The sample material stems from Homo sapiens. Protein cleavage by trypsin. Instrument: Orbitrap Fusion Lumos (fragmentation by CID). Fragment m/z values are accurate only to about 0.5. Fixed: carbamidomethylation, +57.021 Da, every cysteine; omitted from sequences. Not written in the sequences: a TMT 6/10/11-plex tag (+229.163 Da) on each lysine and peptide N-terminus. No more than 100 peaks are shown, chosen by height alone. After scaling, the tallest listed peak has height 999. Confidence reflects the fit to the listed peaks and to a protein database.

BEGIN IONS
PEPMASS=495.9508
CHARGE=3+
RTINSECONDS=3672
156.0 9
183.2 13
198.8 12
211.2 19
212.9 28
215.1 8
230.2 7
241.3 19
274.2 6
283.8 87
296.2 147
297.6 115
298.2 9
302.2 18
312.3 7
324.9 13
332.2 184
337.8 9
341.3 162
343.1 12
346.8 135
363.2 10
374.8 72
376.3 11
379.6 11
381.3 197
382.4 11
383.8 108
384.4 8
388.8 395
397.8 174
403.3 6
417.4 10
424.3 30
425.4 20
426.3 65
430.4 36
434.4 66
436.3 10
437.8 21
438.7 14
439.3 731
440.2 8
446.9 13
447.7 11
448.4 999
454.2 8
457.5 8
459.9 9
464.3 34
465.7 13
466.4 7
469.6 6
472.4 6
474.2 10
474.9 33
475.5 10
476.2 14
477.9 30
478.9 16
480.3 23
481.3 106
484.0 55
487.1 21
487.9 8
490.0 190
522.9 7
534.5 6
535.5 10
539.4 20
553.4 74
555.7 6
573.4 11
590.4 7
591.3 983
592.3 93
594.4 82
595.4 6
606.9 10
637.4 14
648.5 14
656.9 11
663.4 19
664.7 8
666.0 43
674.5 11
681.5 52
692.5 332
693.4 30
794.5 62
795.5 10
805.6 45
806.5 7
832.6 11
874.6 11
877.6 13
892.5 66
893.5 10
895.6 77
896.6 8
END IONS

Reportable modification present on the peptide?
No, none.

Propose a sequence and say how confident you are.
GHGLSITPLPAGH
Probability correct: 99%

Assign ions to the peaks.
448.4 = b7++; 591.3 = y6; 439.3 = b7-H2O++; 388.8 = b6-H2O++; 692.5 = y7; 381.3 = y4; 490.0 = parent-H2O+++; 332.2 = b5-H2O++; 397.8 = b6++; 341.3 = b5++; 296.2 = y6++; 346.8 = y7++; 297.6 = b4++; 481.3 = b3; 592.3 = y6 13C; 594.4 = b4; 895.6 = b7; 553.4 = b9++; 892.5 = y9; 794.5 = b6; 681.5 = b5; 805.6 = y8; 666.0 = b12++; 424.3 = b2; 693.4 = y7 13C; 212.9 = b2++; 437.8 = y9-H2O++; 382.4 = y4 13C; 893.5 = y9 13C; 795.5 = b6 13C; 896.6 = b7 13C; 806.5 = y8 13C; 595.4 = b4 13C